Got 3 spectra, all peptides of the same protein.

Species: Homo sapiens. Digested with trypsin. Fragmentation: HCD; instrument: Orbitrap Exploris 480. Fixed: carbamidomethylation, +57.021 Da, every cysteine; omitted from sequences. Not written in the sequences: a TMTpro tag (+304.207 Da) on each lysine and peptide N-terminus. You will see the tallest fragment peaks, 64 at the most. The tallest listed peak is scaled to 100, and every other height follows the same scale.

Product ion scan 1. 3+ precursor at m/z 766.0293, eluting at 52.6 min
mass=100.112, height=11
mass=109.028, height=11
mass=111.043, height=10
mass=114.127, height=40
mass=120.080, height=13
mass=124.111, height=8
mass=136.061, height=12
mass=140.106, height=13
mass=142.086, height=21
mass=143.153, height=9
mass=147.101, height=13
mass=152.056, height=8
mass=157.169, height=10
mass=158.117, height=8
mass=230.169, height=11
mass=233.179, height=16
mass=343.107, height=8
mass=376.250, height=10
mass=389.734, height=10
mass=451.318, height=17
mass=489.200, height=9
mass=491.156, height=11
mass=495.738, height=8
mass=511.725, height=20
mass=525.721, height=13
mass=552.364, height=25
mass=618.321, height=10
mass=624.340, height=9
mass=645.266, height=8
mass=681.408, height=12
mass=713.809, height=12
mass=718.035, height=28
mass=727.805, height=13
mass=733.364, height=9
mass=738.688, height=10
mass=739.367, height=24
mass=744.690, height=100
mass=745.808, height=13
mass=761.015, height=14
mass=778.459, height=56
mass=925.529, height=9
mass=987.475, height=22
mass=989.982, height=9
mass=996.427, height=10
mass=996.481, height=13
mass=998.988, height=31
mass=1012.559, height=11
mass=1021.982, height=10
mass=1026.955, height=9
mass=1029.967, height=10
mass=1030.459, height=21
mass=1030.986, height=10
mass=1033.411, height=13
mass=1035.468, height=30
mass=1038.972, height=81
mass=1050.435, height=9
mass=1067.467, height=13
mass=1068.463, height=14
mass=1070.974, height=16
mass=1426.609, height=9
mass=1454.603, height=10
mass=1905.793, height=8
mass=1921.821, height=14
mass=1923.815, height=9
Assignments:
m/z 120.08: imm F
m/z 376.25: b1
m/z 389.73: y4++
m/z 451.32: y1
m/z 525.72: b5++
m/z 552.36: y2
m/z 681.41: y3
m/z 733.36: prec-H3PO4+++
m/z 744.69: prec-CH4SO+++
m/z 778.46: y4
m/z 925.53: y5
m/z 1012.56: y6
m/z 1033.41: b5-NH3
m/z 1050.44: b5
m/z 1454.60: b9-CH4SO
Call: ACY[Phospho]RDM[Oxidation]SSFPETK (confidence 99%)

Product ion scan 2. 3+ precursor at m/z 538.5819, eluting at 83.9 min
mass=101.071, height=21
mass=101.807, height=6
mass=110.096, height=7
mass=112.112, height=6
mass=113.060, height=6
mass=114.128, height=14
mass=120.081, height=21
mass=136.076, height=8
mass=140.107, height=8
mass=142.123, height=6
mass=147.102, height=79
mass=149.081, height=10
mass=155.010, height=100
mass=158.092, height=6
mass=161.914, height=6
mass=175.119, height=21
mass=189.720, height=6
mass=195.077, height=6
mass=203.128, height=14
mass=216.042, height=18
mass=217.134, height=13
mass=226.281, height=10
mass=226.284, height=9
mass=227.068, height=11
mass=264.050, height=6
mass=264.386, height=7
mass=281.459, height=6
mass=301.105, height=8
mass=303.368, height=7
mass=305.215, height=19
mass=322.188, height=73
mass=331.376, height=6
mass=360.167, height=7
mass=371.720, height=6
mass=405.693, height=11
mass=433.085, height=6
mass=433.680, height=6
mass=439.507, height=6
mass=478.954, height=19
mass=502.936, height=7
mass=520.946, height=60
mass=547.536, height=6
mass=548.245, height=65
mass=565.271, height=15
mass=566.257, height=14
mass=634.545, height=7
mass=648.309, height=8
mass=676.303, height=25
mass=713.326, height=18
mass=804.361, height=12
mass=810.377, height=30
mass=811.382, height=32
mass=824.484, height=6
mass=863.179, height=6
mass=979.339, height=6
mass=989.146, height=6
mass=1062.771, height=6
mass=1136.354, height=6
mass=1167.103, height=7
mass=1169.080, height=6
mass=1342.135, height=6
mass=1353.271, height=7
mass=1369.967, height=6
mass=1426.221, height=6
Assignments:
m/z 101.07: imm Q
m/z 120.08: imm F
m/z 136.08: imm Y
m/z 158.09: y1-NH3
m/z 175.12: y1
m/z 216.04: imm Y(ph)
m/z 305.22: cleaved tag
m/z 322.19: y2
m/z 405.69: y6++
m/z 548.25: b1
m/z 566.26: y4
m/z 648.31: a2
m/z 676.30: b2
m/z 713.33: y5
m/z 804.36: b3
m/z 810.38: y6
Call: Y[Phospho]QQPFEDFR (confidence 99%)

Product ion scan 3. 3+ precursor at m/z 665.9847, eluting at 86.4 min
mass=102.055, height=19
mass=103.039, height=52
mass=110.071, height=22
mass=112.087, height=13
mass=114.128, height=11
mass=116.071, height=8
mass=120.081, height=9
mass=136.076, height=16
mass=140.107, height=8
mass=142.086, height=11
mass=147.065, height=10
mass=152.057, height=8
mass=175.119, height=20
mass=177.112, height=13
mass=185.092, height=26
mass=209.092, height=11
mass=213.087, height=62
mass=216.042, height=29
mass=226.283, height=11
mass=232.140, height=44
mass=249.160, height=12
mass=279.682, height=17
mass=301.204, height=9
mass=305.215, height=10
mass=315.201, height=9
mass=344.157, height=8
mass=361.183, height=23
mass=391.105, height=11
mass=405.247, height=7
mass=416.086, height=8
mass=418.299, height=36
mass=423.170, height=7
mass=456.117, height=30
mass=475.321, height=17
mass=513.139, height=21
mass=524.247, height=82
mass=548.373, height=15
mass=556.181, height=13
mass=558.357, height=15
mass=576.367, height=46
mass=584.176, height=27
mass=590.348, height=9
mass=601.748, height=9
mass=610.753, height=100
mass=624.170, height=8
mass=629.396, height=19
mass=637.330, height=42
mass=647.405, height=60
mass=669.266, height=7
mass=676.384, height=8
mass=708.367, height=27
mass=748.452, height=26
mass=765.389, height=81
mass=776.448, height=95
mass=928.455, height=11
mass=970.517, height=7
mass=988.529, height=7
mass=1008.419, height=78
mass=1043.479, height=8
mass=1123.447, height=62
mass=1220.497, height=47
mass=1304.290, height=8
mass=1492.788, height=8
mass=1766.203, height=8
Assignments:
m/z 102.06: imm E
m/z 112.09: imm R-NH3
m/z 136.08: imm Y
m/z 175.12: y1
m/z 185.09: int. PD-CO
m/z 213.09: int. PD
m/z 216.04: imm Y(ph)
m/z 232.14: y2
m/z 305.22: cleaved tag
m/z 344.16: y3-NH3
m/z 361.18: y3
m/z 416.09: int. DY[Phospho]G
m/z 418.30: b1
m/z 456.12: int. PDY[Phospho]
m/z 475.32: b2
m/z 513.14: int. PDY[Phospho]G
m/z 524.25: y4
m/z 548.37: a3
m/z 558.36: b3-H2O
m/z 576.37: b3
m/z 584.18: int. PDY[Phospho]GA
m/z 601.75: y10-H2O++
m/z 610.75: y10++
m/z 629.40: b4-H2O
m/z 637.33: y5
m/z 647.41: b4
m/z 708.37: y6
m/z 748.45: a5
m/z 765.39: y7
m/z 776.45: b5
m/z 970.52: b7-H2O
m/z 988.53: b7
m/z 1008.42: y8
m/z 1123.45: y9
m/z 1220.50: y10
Call: IGTAEPDY[Phospho]GALYEGR (confidence 99%)

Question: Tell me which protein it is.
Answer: 1-phosphatidylinositol 4,5-bisphosphate phosphodiesterase gamma-1 (PLCG1, P19174).

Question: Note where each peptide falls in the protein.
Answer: IGTAEPDYGALYEGR (764-778), ACYRDMSSFPETK (975-987), YQQPFEDFR (1253-1261).

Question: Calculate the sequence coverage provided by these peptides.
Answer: 3% of the protein: 37 of 1290 residues.